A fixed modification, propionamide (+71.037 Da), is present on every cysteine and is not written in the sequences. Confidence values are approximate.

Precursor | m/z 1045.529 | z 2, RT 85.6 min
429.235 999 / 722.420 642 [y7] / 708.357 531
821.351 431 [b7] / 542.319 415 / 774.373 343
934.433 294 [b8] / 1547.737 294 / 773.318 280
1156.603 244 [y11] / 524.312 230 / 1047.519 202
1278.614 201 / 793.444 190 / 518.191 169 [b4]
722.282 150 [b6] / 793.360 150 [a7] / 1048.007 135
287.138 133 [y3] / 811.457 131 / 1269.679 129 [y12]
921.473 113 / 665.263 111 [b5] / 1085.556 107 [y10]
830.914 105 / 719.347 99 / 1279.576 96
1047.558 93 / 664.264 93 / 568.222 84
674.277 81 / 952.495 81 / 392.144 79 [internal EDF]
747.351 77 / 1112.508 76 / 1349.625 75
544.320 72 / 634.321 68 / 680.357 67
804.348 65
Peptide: VCEDFGVIATFDPKPIPGN, 90%
Molecular formula: C95H144N22O29S
Monoisotopic mass: 2089.0190 Da
Bonds covered: 8 of 18
Peptide ends: one end was not made by the enzyme

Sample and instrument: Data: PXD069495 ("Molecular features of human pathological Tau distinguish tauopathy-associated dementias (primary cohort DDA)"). This one is from Homo sapiens. Experimental condition: material: cerebral cortex; clinical group: Alzheimer disease; extract: sarkosyl-insoluble fraction. Enzyme: trypsin. Measurements were performed with timsTOF Pro as the instrument.